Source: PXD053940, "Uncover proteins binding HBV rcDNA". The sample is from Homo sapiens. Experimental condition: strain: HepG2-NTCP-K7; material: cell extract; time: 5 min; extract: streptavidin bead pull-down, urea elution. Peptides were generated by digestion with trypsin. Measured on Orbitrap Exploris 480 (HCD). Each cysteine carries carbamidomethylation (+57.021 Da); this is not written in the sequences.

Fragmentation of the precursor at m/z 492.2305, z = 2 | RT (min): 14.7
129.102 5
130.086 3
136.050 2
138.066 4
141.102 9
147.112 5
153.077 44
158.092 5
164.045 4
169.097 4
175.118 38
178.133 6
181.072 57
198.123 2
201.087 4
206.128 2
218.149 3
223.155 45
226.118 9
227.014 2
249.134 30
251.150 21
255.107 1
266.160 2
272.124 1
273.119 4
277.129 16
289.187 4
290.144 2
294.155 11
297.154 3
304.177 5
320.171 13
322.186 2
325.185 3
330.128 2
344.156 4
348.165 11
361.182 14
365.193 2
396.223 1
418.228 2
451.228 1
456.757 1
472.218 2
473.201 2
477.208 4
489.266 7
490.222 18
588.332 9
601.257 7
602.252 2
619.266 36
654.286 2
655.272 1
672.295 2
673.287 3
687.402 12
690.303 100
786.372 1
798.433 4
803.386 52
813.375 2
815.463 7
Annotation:
y1 +R	175.118
y2 +D	290.144
y3 +A	361.182
y4 +E	490.222
y5 +E	619.266
y6 +A	690.303
y7 +I	803.386
b1 +[Carbamyl]-H	181.072
b2 +I	294.155
b3 +A	365.193
y1-NH3	158.092
y2-NH3	273.119
y3-NH3	344.156
y4-H2O	472.218
y4-NH3	473.201
y5-H2O	601.257
y6-H2O	672.295
a1	153.077
a2	266.160
internal AE	201.087
internal AEE	330.128
Peptide matches:
#1 [Carbamyl]-HIAEEADR: very likely
Precursor error: -0.4 ppm | Explained intensity: 60% | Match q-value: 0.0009 | Observed mass: 982.446 Da